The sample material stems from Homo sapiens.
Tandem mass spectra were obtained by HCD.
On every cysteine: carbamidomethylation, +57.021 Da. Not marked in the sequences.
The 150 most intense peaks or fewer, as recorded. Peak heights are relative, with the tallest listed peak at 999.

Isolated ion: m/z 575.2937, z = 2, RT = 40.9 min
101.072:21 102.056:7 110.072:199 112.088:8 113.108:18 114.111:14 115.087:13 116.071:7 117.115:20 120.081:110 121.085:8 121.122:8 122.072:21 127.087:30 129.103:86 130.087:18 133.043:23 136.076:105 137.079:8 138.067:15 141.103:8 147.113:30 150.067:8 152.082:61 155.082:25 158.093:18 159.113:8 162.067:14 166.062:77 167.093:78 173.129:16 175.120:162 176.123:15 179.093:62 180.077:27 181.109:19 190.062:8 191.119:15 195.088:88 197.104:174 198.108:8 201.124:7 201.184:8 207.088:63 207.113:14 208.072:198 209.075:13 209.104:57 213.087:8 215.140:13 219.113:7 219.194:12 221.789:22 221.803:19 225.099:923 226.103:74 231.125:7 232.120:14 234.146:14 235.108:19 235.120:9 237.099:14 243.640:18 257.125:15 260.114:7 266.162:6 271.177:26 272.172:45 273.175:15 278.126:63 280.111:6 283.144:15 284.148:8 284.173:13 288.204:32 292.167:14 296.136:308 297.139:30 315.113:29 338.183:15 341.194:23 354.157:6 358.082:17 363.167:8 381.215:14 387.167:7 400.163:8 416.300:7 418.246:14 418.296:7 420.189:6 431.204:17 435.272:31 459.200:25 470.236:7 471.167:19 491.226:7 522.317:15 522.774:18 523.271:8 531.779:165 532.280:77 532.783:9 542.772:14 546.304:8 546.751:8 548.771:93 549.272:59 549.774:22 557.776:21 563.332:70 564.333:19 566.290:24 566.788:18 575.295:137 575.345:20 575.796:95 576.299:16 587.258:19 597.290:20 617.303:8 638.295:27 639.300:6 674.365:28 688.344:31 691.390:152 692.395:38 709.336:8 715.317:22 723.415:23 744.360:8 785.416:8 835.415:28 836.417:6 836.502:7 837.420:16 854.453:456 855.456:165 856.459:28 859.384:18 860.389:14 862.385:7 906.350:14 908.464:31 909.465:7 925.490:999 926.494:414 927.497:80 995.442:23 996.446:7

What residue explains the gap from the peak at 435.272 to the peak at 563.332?
The interval measures 128.060 and matches glutamine (Q), residue mass 128.059.

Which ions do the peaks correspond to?
175.12 is y1 +R, 288.20 is y2 +L, 435.27 is y3 +F, 563.33 is y4 +Q, 691.39 is y5 +Q, 854.45 is y6 +Y, 925.49 is y7 +A, 531.78 is y8(2+) +H, 225.10 is b2 +SH, 296.14 is b3 +A, 459.20 is b4 +Y, 587.26 is b5 +Q, 715.32 is b6 +Q, 862.39 is b7 +F, 158.09 is y1-NH3, 271.18 is y2-NH3, 418.25 is y3-NH3, 546.30 is y4-NH3, 674.37 is y5-NH3, 837.42 is y6-NH3, 908.46 is y7-NH3, 207.09 is b2-H2O, 278.13 is b3-H2O, 197.10 is a2, 431.20 is a4, 566.29 is prec-H2O(2+), 575.30 is prec(2+), 181.11 is int HA-CO, 207.11 is int AY-CO, 209.10 is int HA, 235.11 is int AY, 257.13 is int QQ, 363.17 is int AYQ, 420.19 is int YQQ, 491.23 is int AYQQ, 101.07 is Q immonium, 110.07 is H immonium, 112.09 is R-NH3 immonium, 120.08 is F immonium, 136.08 is Y immonium, 121.09 is F immonium 13C, 137.08 is Y immonium 13C, 176.12 is y1 13C, 198.11 is a2 13C, 226.10 is b2 13C, 297.14 is b3 13C, 532.28 is y8(2+) 13C, 532.78 is y8(2+) 13C2, 564.33 is y4 13C, 566.79 is prec-H2O(2+) 13C, 575.80 is prec(2+) 13C, 576.30 is prec(2+) 13C2, 692.40 is y5 13C, 855.46 is y6 13C, 856.46 is y6 13C2, 909.47 is y7-NH3 13C, 926.49 is y7 13C, 927.50 is y7 13C2

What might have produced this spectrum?
SHAYQQFLR (confidence 99%)

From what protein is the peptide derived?
Spectrin beta chain, non-erythrocytic 1 (SPTBN1, Q01082), residues 1168 to 1176.

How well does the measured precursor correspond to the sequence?
The deviation from the calculated m/z of 575.2936 is +0.1 ppm.

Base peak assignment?
The peak at m/z 925.490 comes from y7, that is, the last 7 residues (AYQQFLR), charge 1+.

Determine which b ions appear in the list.
b2, b3, b4, b5, b6 and b7.